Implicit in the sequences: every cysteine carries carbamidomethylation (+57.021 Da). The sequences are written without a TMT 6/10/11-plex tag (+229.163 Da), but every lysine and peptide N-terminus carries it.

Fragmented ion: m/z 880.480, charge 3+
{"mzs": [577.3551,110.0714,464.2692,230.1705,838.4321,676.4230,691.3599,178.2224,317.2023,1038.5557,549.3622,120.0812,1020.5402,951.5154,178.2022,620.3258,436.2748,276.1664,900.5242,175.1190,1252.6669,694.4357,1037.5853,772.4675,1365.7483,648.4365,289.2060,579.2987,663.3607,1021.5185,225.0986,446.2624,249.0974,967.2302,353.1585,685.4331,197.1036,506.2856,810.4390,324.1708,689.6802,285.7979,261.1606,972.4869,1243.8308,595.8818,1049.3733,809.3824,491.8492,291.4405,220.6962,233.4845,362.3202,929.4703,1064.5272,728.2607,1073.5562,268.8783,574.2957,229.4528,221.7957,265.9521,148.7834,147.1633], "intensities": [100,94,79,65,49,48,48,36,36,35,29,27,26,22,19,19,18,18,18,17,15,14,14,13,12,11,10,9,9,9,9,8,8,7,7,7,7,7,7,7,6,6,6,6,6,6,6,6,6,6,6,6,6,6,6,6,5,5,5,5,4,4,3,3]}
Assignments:
* 110.0714 = immonium H
* 230.1705 = tag ion
* 838.4321 = b5
* 691.3599 = b4
* 1038.5557 = b7
* 120.0812 = immonium F
* 1020.5402 = b7-18
* 951.5154 = b6
* 620.3258 = b3
* 900.5242 = y8
* 175.1190 = y1
* 1252.6669 = y11
* 1037.5853 = y9
* 772.4675 = y7
* 1365.7483 = y12
* 579.2987 = b8-18(2+)
* 1021.5185 = b7-17
* 353.1585 = internal-SQH
* 685.4331 = y6
* 506.2856 = b2
* 810.4390 = a5
Sequence: FENAFLSHVISQHQSLLGNIR (0.99)
Calculated monoisotopic mass: 2638.4183 Da
Protein: ATP synthase F(1) complex subunit alpha, mitochondrial (Atp5f1a, Q03265)
Location: 507-527
Organism: Mus musculus
Measured neutral mass: 2638.418 Da
Order not shown by the fragments: F1-E2, H8-V9, S11-Q12, L16-I20

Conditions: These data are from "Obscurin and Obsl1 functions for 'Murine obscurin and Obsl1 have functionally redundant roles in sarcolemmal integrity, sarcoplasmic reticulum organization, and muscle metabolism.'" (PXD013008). Sample: Mus musculus. Sample details: run type: fraction series; material: soleus muscle. The protease here was trypsin. For these measurements the instrument was LTQ Orbitrap Elite and fragmentation was done by HCD.